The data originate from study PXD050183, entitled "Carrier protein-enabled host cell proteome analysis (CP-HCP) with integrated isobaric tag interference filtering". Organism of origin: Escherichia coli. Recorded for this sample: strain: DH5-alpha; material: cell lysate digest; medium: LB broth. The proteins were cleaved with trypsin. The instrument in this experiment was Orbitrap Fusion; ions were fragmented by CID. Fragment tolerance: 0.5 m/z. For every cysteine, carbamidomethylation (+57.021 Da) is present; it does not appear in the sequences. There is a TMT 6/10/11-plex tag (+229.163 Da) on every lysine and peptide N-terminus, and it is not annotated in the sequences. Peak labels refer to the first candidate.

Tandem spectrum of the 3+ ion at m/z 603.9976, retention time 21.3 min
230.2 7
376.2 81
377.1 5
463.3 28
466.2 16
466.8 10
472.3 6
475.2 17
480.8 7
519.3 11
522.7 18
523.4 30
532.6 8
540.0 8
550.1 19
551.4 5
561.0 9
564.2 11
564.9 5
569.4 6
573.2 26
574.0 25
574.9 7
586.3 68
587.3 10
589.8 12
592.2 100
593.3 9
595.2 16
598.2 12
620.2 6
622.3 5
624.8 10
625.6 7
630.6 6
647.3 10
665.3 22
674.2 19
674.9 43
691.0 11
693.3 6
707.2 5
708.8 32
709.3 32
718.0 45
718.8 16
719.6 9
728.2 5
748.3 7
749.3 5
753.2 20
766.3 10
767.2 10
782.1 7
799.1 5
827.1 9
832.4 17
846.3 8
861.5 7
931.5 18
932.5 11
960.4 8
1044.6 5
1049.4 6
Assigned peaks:
376.2 → y1
463.3 → y2
665.3 → y4
766.3 → y5
519.3 → b2
832.4 → b5
931.5 → b6
466.2 → b6^2
1044.6 → b7
522.7 → b7^2
674.2 → b10^2
718.0 → b11^2
647.3 → y4-H2O
748.3 → y5-H2O
861.5 → y6-H2O
480.8 → y7-H2O^2
708.8 → b11-H2O^2
620.2 → a3
598.2 → parent-H2O^3
377.1 → y1+i
932.5 → b6+i
Interpretation: ECEAIVLTDSSK, probability 99%
Calculated mass: 1808.9596 Da; Precursor error: +6.3 ppm; Taxon: Escherichia coli; Residues the ladder does not order: E1-C2, E3-I5, D9-S10